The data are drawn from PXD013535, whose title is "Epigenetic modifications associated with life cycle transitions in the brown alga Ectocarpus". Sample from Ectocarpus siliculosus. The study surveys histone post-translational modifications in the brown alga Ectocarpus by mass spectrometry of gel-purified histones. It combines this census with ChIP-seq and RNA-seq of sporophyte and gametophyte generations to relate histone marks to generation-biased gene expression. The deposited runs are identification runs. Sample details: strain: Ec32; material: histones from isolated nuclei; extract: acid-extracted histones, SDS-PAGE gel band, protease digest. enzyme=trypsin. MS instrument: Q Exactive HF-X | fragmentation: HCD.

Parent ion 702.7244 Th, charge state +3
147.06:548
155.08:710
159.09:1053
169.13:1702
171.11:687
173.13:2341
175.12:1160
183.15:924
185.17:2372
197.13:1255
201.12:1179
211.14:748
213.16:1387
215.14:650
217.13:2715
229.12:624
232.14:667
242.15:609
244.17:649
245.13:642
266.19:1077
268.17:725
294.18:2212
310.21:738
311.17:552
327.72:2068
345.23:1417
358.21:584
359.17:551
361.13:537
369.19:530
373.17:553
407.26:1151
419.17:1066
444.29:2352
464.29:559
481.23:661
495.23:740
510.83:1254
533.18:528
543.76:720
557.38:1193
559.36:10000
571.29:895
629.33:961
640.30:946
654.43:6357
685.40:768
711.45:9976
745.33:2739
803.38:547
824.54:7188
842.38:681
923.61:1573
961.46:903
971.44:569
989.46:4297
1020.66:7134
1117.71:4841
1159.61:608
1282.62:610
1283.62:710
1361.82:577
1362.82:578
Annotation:
GP internal: 155.08
imm. W: 159.09
PV-28 internal: 169.13
LG internal: 171.11
y1: 175.12
PL-28 internal: 183.15
a2: 185.17
PV internal: 197.13
PL internal: 211.14
b2: 213.16
PF-28 internal: 217.13
y2: 232.14
PF internal: 245.13
LGP internal: 268.17
PPV internal: 294.18
PVL internal: 310.21
y6^2: 327.72
y3: 345.23
WC(+71.04) internal: 361.13
PPVL internal: 407.26
C(+71.04)PF internal: 419.17
y4: 444.29
PPVLG internal: 464.29
y10^2: 510.83
GDWC(+71.04) internal: 533.18
y5: 557.38
y11^2: 559.36
b5: 571.29
y6: 654.43
y7: 711.45
b6: 745.33
y8: 824.54
b7: 842.38
y9: 923.61
a8: 961.46
b8-18: 971.44
b8: 989.46
y10: 1020.66
y11: 1117.71
y13: 1361.82
y13 13C: 1362.82
Best candidate: LVGDWC(+71.04)PFPPVLGPLVLGR
Estimated confidence: 0.90
Chemical formula: C101H156N24O23S; Theoretical neutral mass: 2105.1496 Da; Explained intensity: 84%; Measured neutral mass: 2105.151 Da; Order not shown by the fragments: L1-V2, G3-W5